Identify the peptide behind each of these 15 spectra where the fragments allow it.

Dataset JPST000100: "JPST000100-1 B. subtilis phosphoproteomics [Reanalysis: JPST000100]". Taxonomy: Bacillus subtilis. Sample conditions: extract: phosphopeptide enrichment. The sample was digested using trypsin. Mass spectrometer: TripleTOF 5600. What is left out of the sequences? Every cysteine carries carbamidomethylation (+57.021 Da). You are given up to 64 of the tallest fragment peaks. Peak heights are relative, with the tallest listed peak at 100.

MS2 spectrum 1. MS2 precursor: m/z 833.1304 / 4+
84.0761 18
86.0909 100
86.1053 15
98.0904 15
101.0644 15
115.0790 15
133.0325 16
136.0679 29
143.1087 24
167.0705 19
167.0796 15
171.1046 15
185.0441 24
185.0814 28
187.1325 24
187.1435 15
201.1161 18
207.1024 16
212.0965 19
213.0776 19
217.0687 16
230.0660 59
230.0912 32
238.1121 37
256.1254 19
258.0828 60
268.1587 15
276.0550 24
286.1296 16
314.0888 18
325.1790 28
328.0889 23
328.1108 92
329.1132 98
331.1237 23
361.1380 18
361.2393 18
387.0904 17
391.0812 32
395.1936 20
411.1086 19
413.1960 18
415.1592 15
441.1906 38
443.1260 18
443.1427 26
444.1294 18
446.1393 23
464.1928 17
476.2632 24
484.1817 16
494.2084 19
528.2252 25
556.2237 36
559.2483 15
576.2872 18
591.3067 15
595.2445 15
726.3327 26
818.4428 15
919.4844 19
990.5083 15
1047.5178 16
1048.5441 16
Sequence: AVDPDDIYSQDCDIYAPCALGATINDDTIK
Estimated confidence: uncertain
Peak assignments: 726.3327 (b7), 476.2632 (y4), 919.4844 (y8), 361.2393 (y3), 1047.5178 (y10), 591.3067 (y5), 595.2445 (b6-H2O), 990.5083 (y9)

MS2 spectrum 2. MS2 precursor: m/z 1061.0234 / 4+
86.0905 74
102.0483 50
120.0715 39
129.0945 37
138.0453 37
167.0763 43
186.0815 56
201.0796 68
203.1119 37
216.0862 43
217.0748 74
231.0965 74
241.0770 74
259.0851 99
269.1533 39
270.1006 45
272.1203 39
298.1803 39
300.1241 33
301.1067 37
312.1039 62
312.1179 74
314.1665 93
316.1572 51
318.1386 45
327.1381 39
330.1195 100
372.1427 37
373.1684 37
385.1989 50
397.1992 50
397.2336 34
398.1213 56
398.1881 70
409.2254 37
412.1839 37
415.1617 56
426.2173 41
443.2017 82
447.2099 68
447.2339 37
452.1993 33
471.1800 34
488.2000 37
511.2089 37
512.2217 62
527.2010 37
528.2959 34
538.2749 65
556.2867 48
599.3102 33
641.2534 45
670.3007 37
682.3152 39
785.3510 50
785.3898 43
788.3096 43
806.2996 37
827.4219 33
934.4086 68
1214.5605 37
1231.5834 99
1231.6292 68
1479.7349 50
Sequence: EEALLAEASEVLGSSSNTFSVLNNADITFPSIKDEDGNEK
Estimated confidence: uncertain
Peak assignments: 1231.5834 (y11), 231.0965 (a2), 312.1179 (b3-H2O), 934.4086 (y8), 556.2867 (b5), 788.3096 (y7-H2O), 1214.5605 (y11-NH3), 373.1684 (y3-NH3), 827.4219 (b8)

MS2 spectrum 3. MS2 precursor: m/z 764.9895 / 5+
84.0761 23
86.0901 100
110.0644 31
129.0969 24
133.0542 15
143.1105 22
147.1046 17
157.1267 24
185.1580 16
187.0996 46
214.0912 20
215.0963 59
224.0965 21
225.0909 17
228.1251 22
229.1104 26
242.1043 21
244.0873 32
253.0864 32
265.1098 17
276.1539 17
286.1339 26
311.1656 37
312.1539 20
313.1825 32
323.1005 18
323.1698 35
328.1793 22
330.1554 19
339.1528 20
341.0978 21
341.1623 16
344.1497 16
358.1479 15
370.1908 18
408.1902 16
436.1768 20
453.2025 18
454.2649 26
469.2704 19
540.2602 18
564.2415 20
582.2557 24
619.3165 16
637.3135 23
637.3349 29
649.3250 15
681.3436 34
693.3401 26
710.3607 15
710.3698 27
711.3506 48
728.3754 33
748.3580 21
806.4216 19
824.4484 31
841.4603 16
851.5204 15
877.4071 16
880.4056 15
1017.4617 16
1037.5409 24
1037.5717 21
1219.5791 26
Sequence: QMKPGSVIVDVAIDQGGIVETVDHITTHDQPTYEK
Estimated confidence: uncertain
Peak assignments: 711.3506 (b7-NH3), 728.3754 (b7), 824.4484 (b8-NH3), 710.3698 (b7-H2O), 454.2649 (int(PGSVI)), 1219.5791 (y10), 1037.5409 (b10-H2O), 637.3135 (y5), 748.3580 (y6-NH3), 370.1908 (b3-H2O), 540.2602 (y4), 276.1539 (y2), 619.3165 (y5-H2O), 841.4603 (b8), 1017.4617 (y8), 880.4056 (y7)

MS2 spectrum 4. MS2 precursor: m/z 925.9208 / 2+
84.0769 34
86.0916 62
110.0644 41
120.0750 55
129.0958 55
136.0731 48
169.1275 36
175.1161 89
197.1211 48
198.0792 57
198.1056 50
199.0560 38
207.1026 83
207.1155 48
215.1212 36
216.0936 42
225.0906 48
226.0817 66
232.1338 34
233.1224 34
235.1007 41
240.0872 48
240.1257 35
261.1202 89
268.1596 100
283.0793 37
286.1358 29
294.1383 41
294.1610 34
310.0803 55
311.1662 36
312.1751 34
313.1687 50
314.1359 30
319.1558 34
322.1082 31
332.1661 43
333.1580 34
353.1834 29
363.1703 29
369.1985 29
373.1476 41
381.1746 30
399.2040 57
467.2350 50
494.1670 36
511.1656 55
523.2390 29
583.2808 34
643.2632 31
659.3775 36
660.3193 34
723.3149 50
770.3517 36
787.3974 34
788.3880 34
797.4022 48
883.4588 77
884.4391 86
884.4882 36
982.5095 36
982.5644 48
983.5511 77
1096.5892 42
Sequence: MSQS[+79.9663]NQIVSHFLSHR
Estimated confidence: uncertain
Alternative assignments: MS[+79.9663]QSNQIVSHFLSHR [outside chance]
Same sequence; the site is what is uncertain.
Peak assignments under the best match: 175.1161 (y1), 883.4588 (y7), 399.2040 (y3), 770.3517 (b13^2+), 982.5095 (y8), 312.1751 (y2)

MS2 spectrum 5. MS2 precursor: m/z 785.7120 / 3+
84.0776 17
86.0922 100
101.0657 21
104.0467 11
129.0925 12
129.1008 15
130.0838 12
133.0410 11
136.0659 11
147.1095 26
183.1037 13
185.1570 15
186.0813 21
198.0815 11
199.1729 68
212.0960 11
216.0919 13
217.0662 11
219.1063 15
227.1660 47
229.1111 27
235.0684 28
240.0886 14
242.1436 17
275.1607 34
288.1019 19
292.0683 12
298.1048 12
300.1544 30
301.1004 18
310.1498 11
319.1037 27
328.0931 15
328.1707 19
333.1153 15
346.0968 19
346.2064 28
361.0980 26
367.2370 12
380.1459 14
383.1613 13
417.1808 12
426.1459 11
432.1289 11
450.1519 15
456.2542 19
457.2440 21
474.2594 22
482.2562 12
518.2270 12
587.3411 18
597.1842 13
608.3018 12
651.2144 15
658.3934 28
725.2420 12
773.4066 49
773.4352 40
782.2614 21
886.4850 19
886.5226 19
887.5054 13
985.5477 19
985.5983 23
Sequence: IIM[+15.9949]CSAMGQQSM[+15.9949]VIDAIQAGAK
Estimated confidence: uncertain
Alternative assignments: IIMCSAM[+15.9949]GQQSM[+15.9949]VIDAIQAGAK [outside chance]; IIM[+15.9949]CSAM[+15.9949]GQQSMVIDAIQAGAK [outside chance]
Same sequence; the site is what is uncertain.
Peak assignments under the best match: 773.4066 (y8), 346.2064 (y4), 147.1095 (y1), 474.2594 (y5), 457.2440 (y5-NH3), 101.0657 (y2-NH3^2+), 985.5477 (y10), 886.4850 (y9), 587.3411 (y6), 129.1008 (y1-H2O), 130.0838 (y1-NH3), 133.0410 (Imm-C(cam))

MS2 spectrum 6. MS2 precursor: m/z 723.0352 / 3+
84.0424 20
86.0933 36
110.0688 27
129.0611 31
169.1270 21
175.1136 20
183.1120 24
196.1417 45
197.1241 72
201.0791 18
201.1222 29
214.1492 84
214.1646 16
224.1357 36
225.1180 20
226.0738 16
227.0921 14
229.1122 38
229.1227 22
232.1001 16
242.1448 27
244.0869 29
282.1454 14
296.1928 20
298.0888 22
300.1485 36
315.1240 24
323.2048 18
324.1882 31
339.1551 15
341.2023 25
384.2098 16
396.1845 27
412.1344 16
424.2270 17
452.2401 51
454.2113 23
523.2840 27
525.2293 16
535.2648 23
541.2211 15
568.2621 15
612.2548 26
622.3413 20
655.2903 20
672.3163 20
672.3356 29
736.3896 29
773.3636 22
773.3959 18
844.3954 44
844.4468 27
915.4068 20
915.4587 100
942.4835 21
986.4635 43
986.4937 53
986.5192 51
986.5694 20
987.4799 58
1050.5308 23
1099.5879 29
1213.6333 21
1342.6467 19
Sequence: QIVEAVGGAENIAAATHCVTR
Estimated confidence: probable
Modified residues: only the fixed ones
Peak assignments: 915.4587 (y8), 986.4937 (y9), 844.3954 (y7), 224.1357 (b2-H2O), 324.1882 (b3-NH3), 1099.5879 (y10), 736.3896 (b8-H2O), 110.0688 (Imm-H), 523.2840 (b5-H2O), 1050.5308 (b11-H2O), 535.2648 (y4), 773.3636 (y6), 1213.6333 (y11), 655.2903 (y5-NH3), 672.3163 (y5), 1342.6467 (y12), 323.2048 (b3-H2O)

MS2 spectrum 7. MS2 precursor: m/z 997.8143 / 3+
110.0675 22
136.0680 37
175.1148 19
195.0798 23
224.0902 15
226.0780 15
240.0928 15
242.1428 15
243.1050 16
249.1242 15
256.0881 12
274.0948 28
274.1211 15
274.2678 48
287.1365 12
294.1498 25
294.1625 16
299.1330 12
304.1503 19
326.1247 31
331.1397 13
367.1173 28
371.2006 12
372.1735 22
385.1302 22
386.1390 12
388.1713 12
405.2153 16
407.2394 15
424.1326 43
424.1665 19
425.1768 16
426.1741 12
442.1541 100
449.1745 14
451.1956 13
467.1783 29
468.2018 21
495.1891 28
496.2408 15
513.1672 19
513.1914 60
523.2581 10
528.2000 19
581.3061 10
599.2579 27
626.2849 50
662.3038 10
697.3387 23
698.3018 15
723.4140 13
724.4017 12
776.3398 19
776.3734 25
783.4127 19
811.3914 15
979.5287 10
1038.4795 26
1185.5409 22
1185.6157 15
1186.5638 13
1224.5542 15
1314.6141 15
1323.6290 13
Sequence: [-17.0265]-QGTDGALAMAMGHVILQEFYVNQETER
Estimated confidence: probable
Modified residues: cyclisation to pyroglutamate on the N-terminus
Peak assignments: 442.1541 (b5), 513.1914 (b6), 626.2849 (b7), 326.1247 (int(MGH)), 367.1173 (b4-H2O), 495.1891 (b6-H2O), 1038.4795 (y8), 385.1302 (b4), 1185.5409 (y9), 175.1148 (y1), 776.3398 (y6), 405.2153 (y3), 274.1211 (int(AMA)), 407.2394 (int(GHVI)), 1314.6141 (y10), 287.1365 (y2-NH3), 662.3038 (y5)

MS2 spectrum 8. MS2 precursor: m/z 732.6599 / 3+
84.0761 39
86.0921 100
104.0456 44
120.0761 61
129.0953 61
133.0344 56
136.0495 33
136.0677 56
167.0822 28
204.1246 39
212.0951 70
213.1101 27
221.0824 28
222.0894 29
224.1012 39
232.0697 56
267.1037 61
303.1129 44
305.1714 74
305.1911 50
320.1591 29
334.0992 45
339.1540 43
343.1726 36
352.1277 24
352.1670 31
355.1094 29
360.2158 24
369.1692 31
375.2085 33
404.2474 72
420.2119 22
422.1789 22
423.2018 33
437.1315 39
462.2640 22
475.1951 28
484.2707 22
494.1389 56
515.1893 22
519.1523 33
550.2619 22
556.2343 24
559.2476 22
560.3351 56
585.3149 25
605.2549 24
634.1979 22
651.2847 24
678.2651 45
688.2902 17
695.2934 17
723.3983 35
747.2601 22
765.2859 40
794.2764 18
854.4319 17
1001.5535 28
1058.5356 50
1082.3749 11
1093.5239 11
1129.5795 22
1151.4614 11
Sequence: ACAM[+15.9949]DISAACAGFMYGVVTGK
Estimated confidence: probable
Modified residues: oxidation on M4
Peak assignments: 404.2474 (y4), 560.3351 (y6), 232.0697 (b2), 1058.5356 (y10), 678.2651 (b6), 303.1129 (b3), 765.2859 (b7), 723.3983 (y7), 1129.5795 (y11), 854.4319 (y8)

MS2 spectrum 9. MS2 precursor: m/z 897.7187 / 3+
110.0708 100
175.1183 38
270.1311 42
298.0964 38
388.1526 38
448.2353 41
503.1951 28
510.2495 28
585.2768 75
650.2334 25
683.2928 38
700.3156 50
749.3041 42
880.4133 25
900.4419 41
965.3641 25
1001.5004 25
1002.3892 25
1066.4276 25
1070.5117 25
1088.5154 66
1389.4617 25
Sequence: VFSHYDSM[+15.9949]TVGEM[+15.9949]SSTTVDHCIR
Estimated confidence: probable
Modified residues: oxidation on M8 and oxidation on M13
Peak assignments: 110.0708 (Imm-H), 1088.5154 (y9), 700.3156 (y5), 900.4419 (y7), 448.2353 (y3), 298.0964 (int(HC)), 175.1183 (y1), 683.2928 (y5-NH3), 1001.5004 (y8), 965.3641 (b8-H2O), 1066.4276 (b9-H2O), 1070.5117 (y9-H2O)

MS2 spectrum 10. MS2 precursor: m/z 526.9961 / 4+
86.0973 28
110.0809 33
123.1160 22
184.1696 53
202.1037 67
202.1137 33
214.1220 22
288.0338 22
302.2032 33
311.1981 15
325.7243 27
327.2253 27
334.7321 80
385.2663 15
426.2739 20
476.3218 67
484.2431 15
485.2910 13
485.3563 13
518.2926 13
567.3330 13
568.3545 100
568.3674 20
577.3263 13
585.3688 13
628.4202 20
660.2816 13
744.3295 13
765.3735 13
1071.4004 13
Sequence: unknown

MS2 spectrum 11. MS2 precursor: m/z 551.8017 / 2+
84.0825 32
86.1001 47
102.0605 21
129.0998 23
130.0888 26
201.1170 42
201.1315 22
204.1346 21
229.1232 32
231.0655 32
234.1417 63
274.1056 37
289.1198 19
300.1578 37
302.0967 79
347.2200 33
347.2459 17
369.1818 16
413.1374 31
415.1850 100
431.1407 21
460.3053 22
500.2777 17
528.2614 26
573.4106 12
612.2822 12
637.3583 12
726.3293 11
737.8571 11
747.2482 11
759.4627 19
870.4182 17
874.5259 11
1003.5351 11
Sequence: VEDDALILSK
Estimated confidence: favoured
Peak assignments: 234.1417 (y2), 130.0888 (y1-NH3), 460.3053 (y4), 759.4627 (y7), 1003.5351 (y9)

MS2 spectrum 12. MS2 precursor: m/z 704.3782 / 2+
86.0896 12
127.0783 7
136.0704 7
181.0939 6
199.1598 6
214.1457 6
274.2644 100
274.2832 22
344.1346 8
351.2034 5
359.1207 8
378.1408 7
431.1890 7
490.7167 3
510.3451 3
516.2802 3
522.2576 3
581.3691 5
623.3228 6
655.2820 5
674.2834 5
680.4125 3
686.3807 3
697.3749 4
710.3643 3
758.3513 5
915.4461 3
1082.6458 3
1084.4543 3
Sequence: unidentified

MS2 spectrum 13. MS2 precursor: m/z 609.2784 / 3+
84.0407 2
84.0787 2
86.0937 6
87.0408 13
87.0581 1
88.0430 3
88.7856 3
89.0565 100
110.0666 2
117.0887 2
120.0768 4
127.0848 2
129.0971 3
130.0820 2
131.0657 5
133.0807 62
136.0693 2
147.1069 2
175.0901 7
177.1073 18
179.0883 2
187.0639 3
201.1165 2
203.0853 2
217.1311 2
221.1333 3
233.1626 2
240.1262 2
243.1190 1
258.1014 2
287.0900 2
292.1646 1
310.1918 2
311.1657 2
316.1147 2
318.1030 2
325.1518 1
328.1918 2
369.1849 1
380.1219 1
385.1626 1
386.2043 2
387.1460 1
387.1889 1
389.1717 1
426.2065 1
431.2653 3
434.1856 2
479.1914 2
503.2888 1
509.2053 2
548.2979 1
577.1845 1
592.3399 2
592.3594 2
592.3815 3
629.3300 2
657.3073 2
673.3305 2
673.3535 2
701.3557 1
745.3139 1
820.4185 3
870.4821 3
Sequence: no peptide assigned

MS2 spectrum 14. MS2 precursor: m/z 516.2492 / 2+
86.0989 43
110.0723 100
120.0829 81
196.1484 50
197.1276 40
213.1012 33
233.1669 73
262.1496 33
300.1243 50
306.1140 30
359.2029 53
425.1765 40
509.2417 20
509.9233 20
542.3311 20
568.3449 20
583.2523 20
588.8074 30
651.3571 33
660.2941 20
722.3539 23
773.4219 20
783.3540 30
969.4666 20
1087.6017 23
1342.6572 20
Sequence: none found

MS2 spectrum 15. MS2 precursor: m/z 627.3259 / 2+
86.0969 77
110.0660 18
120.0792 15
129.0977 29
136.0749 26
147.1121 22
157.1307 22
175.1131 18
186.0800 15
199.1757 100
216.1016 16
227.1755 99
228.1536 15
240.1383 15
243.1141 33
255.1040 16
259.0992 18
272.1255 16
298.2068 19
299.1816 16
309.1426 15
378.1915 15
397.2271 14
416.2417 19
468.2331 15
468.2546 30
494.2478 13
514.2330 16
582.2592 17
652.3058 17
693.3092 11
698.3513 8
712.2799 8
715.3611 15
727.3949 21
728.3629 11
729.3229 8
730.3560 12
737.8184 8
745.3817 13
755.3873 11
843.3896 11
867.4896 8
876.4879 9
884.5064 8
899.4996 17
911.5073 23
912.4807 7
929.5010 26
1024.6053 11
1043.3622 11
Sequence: IIAINAGSSS[+79.9663]LK
Estimated confidence: outside chance
Alternative assignments: IIAINAGSS[+79.9663]SLK [outside chance]; IIAINAGS[+79.9663]SSLK [outside chance]
Same sequence; the site is what is uncertain.
Peak assignments under the best match: 227.1755 (b2), 86.0969 (Imm-L/I), 929.5010 (y10-H3PO4), 147.1121 (y1), 298.2068 (b3), 514.2330 (y4), 745.3817 (y8-H3PO4), 712.2799 (y7-NH3), 729.3229 (y7)